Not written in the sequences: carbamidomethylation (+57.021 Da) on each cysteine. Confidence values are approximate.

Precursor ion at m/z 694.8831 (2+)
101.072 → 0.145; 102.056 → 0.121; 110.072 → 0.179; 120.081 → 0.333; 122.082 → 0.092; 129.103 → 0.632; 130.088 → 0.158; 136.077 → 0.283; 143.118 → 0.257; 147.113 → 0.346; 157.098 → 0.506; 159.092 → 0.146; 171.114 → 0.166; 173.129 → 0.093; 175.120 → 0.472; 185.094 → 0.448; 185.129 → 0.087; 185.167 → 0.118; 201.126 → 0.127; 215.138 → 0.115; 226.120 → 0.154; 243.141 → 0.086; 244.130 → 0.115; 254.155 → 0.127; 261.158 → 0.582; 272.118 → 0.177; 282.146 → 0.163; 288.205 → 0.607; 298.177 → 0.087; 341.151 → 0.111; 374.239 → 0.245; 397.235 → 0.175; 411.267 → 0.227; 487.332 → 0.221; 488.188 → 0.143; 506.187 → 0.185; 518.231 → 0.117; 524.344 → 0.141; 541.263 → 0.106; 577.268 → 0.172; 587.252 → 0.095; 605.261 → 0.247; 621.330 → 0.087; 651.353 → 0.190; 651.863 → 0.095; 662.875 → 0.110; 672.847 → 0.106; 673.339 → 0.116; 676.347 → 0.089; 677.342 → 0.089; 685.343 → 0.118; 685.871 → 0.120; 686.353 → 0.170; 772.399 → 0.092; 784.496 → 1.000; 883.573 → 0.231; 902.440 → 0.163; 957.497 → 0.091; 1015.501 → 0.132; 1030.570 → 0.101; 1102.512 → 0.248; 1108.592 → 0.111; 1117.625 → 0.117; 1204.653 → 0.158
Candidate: SPSSM[Oxidation]VPSILINK
Posterior probability: 99%
Alternative assignments: none
Modified residues: oxidation on M5
Molecular formula: C60H105N15O20S
Calculated mass: 1387.7381 Da
Explained intensity: 57%
Bond coverage: 9 of 12
Protein's organism: Homo sapiens
Observed mass: 1387.752 Da
Residues whose order the peaks leave open: S4-M5, P7-I9
Assigned peaks: [(147.11, "y(1) +K"), (261.16, "y(2) +N"), (374.24, "y(3) +I"), (487.33, "y(4) +L"), (784.50, "y(7) +PSI"), (883.57, "y(8) +V"), (1117.63, "y(10) +SM[Oxidation]"), (1204.65, "y(11) +S"), (651.35, "y(12)++ +P"), (185.09, "b(2) +SP"), (506.19, "b(5) +SSM[Oxidation]"), (605.26, "b(6) +V"), (902.44, "b(9) +PSI"), (1015.50, "b(10) +L"), (129.10, "y(1)-H2O"), (130.09, "y(1)-NH3"), (341.15, "b(4)-H2O"), (488.19, "b(5)-H2O"), (541.26, "b(6)-CH4SO"), (587.25, "b(6)-H2O"), (157.10, "a(2)"), (244.13, "a(3)"), (577.27, "a(6)"), (662.88, "precursor-CH4SO++"), (685.87, "precursor-H2O++"), (686.35, "precursor-NH3++"), (173.13, "SI-CO internal"), (201.13, "SI internal"), (298.18, "PSI internal"), (518.23, "PSSM[Oxidation]V internal"), (524.34, "PSILI internal")]

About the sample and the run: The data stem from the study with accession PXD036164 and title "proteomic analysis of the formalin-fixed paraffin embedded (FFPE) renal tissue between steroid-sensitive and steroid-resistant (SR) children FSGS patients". Origin (species): Homo sapiens. The sample: material: kidney biopsy, formalin-fixed paraffin-embedded; clinical group: focal segmental glomerulosclerosis (children). Peptides were produced with trypsin as the protease. Instrument: Q Exactive HF; fragmentation: HCD.